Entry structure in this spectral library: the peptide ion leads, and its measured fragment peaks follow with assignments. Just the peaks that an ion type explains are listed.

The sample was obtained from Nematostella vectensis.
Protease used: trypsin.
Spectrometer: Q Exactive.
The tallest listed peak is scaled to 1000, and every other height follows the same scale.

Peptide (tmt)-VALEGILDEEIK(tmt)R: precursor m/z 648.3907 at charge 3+
102.055[59] "immonium E"
175.118[294] "y1"
185.128[48] "internal AL"
230.169[486] "intact tag"
301.242[179] "a1"
329.237[241] "b1"
400.274[178] "b2"
513.358[157] "b3"
515.348[86] "y2-NH3"
628.432[54] "y3-NH3"
645.458[161] "y3"
699.421[367] "b5"
774.500[223] "y4"
784.511[52] "a6"
812.504[207] "b6"
885.533[62] "y5-H2O"
903.542[1000] "y5"
925.588[67] "b7"
1001.543[83] "y6-NH3"
1018.568[143] "y6"
1040.615[237] "b8"
1131.653[147] "y7"
1169.658[42] "b9"
1244.737[43] "y8"
1301.757[285] "y9"
1430.799[145] "y10"
1543.881[128] "y11"
1614.919[387] "y12"
Assignment confidence: 0.99

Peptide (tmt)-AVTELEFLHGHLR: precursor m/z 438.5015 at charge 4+
102.055[514] "immonium E"
110.071[495] "immonium H"
120.080[279] "immonium F"
175.118[253] "y1"
195.087[113] "internal HG"
215.138[187] "internal EL-CO"
223.154[44] "internal LH-CO"
225.122[42] "internal EL-H2O"
230.169[142] "intact tag"
243.133[197] "internal EL"
249.122[137] "internal EF-CO"
251.149[77] "internal LH"
273.211[150] "a1"
277.117[86] "internal EF"
288.202[75] "y2"
301.206[669] "b1"
372.279[263] "a2"
390.201[65] "internal LEF"
400.274[594] "b2"
425.260[82] "y3"
465.255[46] "y4-NH3"
482.281[620] "y4"
483.311[392] "b3-H2O"
501.321[283] "b3"
602.369[83] "a4"
612.352[78] "b4-H2O"
619.339[1000] "y5"
630.363[350] "b4"
732.423[248] "y6"
879.492[219] "y7"
990.523[170] "y8-H2O"
1008.533[128] "y8"
1121.617[53] "y9"
Assignment confidence: 0.99